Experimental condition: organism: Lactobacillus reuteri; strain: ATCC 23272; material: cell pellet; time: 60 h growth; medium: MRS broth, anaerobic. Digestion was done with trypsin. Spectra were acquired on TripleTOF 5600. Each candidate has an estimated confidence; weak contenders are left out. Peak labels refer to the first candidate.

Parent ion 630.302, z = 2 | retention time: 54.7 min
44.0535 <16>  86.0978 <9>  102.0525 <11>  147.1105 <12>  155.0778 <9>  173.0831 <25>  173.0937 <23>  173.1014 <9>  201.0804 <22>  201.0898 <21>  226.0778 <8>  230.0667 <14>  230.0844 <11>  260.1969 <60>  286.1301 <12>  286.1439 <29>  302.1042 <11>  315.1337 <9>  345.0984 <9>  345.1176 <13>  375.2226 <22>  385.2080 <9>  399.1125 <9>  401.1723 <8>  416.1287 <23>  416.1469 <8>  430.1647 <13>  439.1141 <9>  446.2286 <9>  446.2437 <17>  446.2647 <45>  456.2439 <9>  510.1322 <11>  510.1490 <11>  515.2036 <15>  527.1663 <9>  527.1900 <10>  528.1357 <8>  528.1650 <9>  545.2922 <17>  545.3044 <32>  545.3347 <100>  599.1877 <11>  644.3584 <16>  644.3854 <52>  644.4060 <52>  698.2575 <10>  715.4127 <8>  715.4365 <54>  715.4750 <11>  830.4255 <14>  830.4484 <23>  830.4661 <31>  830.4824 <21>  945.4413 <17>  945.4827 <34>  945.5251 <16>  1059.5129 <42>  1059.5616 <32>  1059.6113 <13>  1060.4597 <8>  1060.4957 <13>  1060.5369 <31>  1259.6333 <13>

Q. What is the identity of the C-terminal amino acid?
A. Lysine (K).

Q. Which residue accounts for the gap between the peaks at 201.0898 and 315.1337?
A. A residue mass of 114.0429, that of asparagine (N), matches the observed gap of 114.0439.

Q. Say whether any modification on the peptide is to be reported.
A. No, none.

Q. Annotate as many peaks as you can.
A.
| m/z | ion |
|---|---|
| 147.1105 | y1 +K |
| 260.1969 | y2 +I |
| 375.2226 | y3 +D |
| 446.2647 | y4 +A |
| 545.3347 | y5 +V |
| 644.4060 | y6 +V |
| 715.4365 | y7 +A |
| 830.4661 | y8 +D |
| 945.4827 | y9 +D |
| 1059.5129 | y10 +N |
| 201.0898 | b2 +AE |
| 315.1337 | b3 +N |
| 430.1647 | b4 +D |
| 527.1663 | b5-H2O |
| 528.1650 | b5-NH3 |
| 599.1877 | b6-NH3 |
| 698.2575 | b7-NH3 |
| 173.0937 | a2 |
| 1259.6333 | p |
| 286.1439 | int DAV |
| 302.1042 | int DDA |
| 385.2080 | int DAVV |
| 401.1723 | int DDAV |
| 416.1469 | int NDDA |
| 86.0978 | L/I immonium |
| 102.0525 | E immonium |

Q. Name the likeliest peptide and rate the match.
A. AENDDAVVADIK
Match confidence: very strong
Not ruled out: none

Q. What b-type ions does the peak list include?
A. b2, b3 and b4.

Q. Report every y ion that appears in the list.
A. y1, y2, y3, y4, y5, y6, y7, y8, y9 and y10.